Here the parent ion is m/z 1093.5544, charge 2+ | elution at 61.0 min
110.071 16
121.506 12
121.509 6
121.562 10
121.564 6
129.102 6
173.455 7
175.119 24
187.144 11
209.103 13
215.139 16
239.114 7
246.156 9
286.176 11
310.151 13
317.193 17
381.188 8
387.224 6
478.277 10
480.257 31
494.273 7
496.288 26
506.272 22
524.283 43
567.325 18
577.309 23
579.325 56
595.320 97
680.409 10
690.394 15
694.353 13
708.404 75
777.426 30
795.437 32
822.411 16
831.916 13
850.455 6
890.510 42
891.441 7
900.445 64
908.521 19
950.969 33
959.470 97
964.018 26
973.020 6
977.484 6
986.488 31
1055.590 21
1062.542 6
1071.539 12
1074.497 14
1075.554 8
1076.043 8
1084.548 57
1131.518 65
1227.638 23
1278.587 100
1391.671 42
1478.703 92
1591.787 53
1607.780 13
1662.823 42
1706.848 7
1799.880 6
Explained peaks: y1 +R at 175.12, y2 +A at 246.16, y3 +A at 317.19, y4 +Y at 480.26, y5 +V at 579.33, y6 +D at 694.35, y7 +Q at 822.41, y8 +H at 959.47, y9 +D at 1074.50, y10 +G at 1131.52, y11 +F at 1278.59, y12 +I at 1391.67, y13 +S at 1478.70, y14 +L at 1591.79, y15 +A at 1662.82, y15^2+ at 831.92, y16 +H at 1799.88, y16^2+ at 900.45, y17^2+ +T at 950.97, y18^2+ +A at 986.49, b2 +TL at 215.14, b3 +A at 286.18, b4 +T at 387.22, b5 +H at 524.28, b6 +A at 595.32, b7 +L at 708.40, b8 +S at 795.44, b9 +I at 908.52, b10 +F at 1055.59, b12 +GD at 1227.64, b15 +HQD at 1607.78, b16 +V at 1706.85, y16-18^2+ at 891.44, y18-18^2+ at 977.48, b5-18 at 506.27, b6-18 at 577.31, b7-18 at 690.39, b8-18 at 777.43, b9-18 at 890.51, a2 at 187.14, a5 at 496.29, a6 at 567.33, a7 at 680.41, precursor-18^2+ at 1084.55, internal HA at 209.10, internal TH at 239.11, internal ATH at 310.15, internal ATHA at 381.19, imm H at 110.07
Best match: TLATHALSIFGDHQDVYAAR
P(correct): 99%
Theoretical neutral mass: 2185.0916 Da
Precursor error: +1.2 ppm
Share of listed intensity explained: 92%
Bond coverage: 18 of 19
Species: Sulfurospirillum multivorans

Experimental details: The study's record names Sulfurospirillum multivorans and Sulfurospirillum cavolei NBRC 109482. Experimental condition: material: cells; extract: crude extract, short SDS gel cleanup. Proteins were digested with trypsin. Note that the data were acquired on Orbitrap Fusion with HCD fragmentation.